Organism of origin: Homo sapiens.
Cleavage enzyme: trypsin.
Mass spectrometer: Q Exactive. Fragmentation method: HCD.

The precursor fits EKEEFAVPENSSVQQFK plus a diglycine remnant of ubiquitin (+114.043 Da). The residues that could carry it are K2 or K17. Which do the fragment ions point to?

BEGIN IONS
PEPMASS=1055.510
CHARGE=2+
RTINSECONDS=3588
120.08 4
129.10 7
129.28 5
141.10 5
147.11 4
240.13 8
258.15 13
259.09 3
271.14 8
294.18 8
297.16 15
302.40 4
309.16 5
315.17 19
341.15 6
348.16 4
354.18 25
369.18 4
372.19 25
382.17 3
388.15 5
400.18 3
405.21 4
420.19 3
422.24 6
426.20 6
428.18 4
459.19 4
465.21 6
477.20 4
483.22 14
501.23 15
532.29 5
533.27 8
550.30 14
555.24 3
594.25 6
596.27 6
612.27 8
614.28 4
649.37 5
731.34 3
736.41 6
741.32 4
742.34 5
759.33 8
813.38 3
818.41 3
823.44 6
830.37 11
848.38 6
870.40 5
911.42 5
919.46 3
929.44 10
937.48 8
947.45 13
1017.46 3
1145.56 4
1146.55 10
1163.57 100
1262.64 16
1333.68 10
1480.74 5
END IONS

With the modification on K2 there is a fit to b2 at 372.19, y10 at 1163.57 and y11 at 1262.64; with it on K17 there is not. Result: site K2, EK(gg)EEFAVPENSSVQQFK.

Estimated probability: 0.99
Interpreted peaks:
120.08 → immonium F
129.10 → y1-H2O
147.11 → y1
259.09 → int EE
294.18 → y2
297.16 → int SVQ-H2O
315.17 → int SVQ
341.15 → int PEN
348.16 → int EFA
354.18 → b2-H2O
372.19 → b2
405.21 → y3-NH3
422.24 → y3
428.18 → int PENS
477.20 → int EEFA
483.22 → b3-H2O
501.23 → b3
532.29 → y4-H2O
533.27 → y4-NH3
550.30 → y4
612.27 → b4-H2O
614.28 → int PENSSV
649.37 → y5
736.41 → y6
759.33 → b5-H2O
823.44 → y7
830.37 → b6-H2O
848.38 → b6
919.46 → a7
929.44 → b7-H2O
937.48 → y8
947.45 → b7
1145.56 → y10-H2O
1146.55 → y10-NH3
1163.57 → y10
1262.64 → y11
1333.68 → y12
1480.74 → y13